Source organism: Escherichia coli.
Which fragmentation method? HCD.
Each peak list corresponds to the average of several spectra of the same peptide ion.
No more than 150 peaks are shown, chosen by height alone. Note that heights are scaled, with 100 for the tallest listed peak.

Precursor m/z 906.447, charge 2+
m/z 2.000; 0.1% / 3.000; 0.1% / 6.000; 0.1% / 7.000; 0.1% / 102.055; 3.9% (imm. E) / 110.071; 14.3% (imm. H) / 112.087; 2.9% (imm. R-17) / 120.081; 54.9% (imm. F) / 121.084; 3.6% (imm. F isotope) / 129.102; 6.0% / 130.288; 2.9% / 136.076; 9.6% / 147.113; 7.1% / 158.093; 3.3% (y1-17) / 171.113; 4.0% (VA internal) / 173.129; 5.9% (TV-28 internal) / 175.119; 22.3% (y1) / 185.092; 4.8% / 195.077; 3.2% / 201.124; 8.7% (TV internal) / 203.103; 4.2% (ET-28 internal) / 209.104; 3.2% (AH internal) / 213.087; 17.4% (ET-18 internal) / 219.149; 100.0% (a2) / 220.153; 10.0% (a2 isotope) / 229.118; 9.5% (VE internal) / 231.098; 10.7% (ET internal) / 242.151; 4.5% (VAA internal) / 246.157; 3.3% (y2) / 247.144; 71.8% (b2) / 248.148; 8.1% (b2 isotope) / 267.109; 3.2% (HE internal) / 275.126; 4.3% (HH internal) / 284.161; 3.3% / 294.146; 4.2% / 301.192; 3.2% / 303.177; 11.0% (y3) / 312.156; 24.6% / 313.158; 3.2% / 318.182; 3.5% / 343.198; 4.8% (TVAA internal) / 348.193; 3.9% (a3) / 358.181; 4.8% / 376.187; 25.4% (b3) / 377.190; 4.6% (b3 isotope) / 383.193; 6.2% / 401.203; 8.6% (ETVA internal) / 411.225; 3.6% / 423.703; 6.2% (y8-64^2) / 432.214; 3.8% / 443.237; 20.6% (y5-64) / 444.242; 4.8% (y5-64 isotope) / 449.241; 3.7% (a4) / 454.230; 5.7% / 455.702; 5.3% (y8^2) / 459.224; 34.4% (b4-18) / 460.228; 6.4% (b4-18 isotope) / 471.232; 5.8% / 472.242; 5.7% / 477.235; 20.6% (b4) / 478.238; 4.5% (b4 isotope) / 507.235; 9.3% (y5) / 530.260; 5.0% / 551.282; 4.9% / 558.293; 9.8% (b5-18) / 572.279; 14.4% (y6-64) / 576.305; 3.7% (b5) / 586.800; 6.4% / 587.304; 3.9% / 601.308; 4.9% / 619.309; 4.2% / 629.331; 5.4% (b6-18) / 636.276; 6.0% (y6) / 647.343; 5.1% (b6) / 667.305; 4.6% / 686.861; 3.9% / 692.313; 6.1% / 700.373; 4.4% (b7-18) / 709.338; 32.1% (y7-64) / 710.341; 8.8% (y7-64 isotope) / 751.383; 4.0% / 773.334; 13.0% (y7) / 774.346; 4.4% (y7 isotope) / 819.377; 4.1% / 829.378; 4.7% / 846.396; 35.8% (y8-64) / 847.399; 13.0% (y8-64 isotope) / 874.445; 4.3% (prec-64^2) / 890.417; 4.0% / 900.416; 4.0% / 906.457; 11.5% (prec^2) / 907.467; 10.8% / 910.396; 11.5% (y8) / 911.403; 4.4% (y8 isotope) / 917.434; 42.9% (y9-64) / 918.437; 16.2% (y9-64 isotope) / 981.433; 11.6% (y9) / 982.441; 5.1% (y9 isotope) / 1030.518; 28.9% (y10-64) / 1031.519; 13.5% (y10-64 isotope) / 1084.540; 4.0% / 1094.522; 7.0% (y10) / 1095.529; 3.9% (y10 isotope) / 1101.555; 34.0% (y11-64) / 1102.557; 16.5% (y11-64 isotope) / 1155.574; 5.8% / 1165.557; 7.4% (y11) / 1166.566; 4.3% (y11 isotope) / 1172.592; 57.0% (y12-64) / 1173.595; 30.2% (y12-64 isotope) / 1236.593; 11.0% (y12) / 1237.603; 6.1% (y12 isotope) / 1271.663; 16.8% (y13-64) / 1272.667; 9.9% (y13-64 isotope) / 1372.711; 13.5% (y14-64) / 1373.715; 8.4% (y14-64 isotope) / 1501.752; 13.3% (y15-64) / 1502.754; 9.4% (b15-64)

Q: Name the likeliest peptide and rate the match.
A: FVETVAALAHHEGM[+15.9949]GAR (prob. 0.99)

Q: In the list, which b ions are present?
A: b2, b3, b4, b5 and b6.

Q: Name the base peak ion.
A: The identity of the m/z 219.149 peak is a2: the first 2 residues (FV), charge 1+, minus CO.

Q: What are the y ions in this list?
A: y1, y2, y3, y5, y6, y7, y8, y9, y10, y11 and y12.

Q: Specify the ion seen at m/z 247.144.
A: At m/z 247.144: b2, corresponding to the first 2 residues (FV), charge 1+.